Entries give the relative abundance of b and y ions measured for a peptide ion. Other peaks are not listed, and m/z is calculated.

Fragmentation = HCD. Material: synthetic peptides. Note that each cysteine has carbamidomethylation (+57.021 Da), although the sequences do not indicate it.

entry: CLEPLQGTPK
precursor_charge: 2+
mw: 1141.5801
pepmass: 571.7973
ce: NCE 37
mass_to_charge: [740.4301, 274.1220, 244.1656, 403.1646, 869.4727, 402.2347, 530.2933, 643.3774, 147.1128, 345.2133, 370.7187, 982.5568, 500.2173, 613.3014]
i: [100, 79, 64, 45, 32, 19, 18, 15, 13, 10, 9, 5, 2, 1]
ion: ["y7", "b2", "y2", "b3", "y8", "y4", "y5", "y6", "y1", "y3", "y7^2+", "y9", "b4", "b5"]

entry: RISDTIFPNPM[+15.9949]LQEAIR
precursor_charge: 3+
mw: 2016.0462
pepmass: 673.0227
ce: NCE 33
mass_to_charge: [833.4516, 686.3832, 487.2604, 973.5135, 1044.5472, 729.4254, 573.2991, 472.2514, 616.3413, 488.2827, 175.1190, 359.2401, 876.4608, 1184.6093, 592.8082, 1087.5564, 288.2030, 571.3036, 666.3425, 930.5043, 417.2294, 438.7340, 544.2819]
i: [100, 85, 76, 50, 50, 49, 38, 28, 26, 18, 15, 13, 12, 12, 8, 6, 4, 3, 3, 3, 1, 1, 1]
ion: ["b7", "b6", "y8^2+", "y8", "b9", "y6", "b5", "b4", "y5", "y4", "y1", "y3", "y7", "y10", "y10^2+", "y9", "y2", "b10^2+", "y11^2+", "b8", "b7^2+", "y7^2+", "y9^2+"]

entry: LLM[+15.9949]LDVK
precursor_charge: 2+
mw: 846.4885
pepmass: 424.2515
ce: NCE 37
mass_to_charge: [246.1812, 147.1128, 361.2082, 621.3276, 474.2922, 227.1754, 374.2108, 734.4117]
i: [100, 57, 30, 28, 23, 18, 11, 11]
ion: ["y2", "y1", "y3", "y5", "y4", "b2", "b3", "y6"]

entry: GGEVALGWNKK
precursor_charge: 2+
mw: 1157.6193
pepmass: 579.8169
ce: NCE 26
mass_to_charge: [816.4727, 632.3515, 745.4355, 244.0928, 414.1983, 458.2742, 343.1612, 527.2824, 915.5411, 115.0502, 575.3300, 522.7955, 147.1128, 389.2507, 275.2078, 408.7400, 551.3062, 584.3038, 770.3832, 1012.5211, 373.2214, 884.4261]
i: [100, 89, 66, 56, 35, 31, 27, 18, 16, 14, 13, 12, 10, 10, 8, 8, 8, 6, 4, 3, 2, 2]
ion: ["y7", "y5", "y6", "b3", "b5", "y8^2+", "b4", "b6", "y8", "b2", "y4", "y9^2+", "y1", "y3", "y2", "y7^2+", "y10^2+", "b7", "b8", "b10", "y6^2+", "b9"]

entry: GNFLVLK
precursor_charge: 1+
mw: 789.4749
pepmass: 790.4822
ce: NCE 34
mass_to_charge: [319.1401, 432.2242, 147.1128, 531.2925, 172.0717, 260.1969, 359.2653, 472.3493, 644.3766]
i: [100, 51, 24, 22, 19, 18, 17, 8, 4]
ion: ["b3", "b4", "y1", "b5", "b2", "y2", "y3", "y4", "b6"]

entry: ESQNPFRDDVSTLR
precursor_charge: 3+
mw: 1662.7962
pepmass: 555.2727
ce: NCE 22
mass_to_charge: [603.3173, 660.3387, 476.2827, 554.7909, 724.3680, 481.2567, 575.3511, 389.2507, 767.8840, 805.4050, 217.0819, 459.1834, 545.2334, 690.3781, 238.6450]
i: [100, 31, 28, 12, 10, 8, 6, 4, 4, 4, 2, 2, 2, 2, 1]
ion: ["y10^2+", "y11^2+", "y4", "y9^2+", "y12^2+", "y8^2+", "y5", "y3", "y13^2+", "y7", "b2", "b4", "b9^2+", "y6", "y4^2+"]

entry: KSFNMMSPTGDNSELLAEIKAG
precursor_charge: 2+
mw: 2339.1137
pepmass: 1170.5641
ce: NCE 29
mass_to_charge: [275.1714, 826.3586, 1133.0481, 739.3266, 820.3582, 912.4188, 388.2554, 517.2980, 588.3351, 608.2861, 763.8162, 876.9002, 976.9401, 701.4192, 1196.5074, 1514.7697, 814.5033, 1097.5295, 1144.6208]
i: [100, 90, 90, 60, 60, 50, 40, 30, 30, 30, 30, 30, 30, 20, 20, 20, 10, 10, 10]
ion: ["y3", "b7", "b21^2+", "b6", "b15^2+", "b17^2+", "y4", "y5", "y6", "b5", "b14^2+", "b16^2+", "b18^2+", "y7", "b11", "y15", "y8", "b20^2+", "y11"]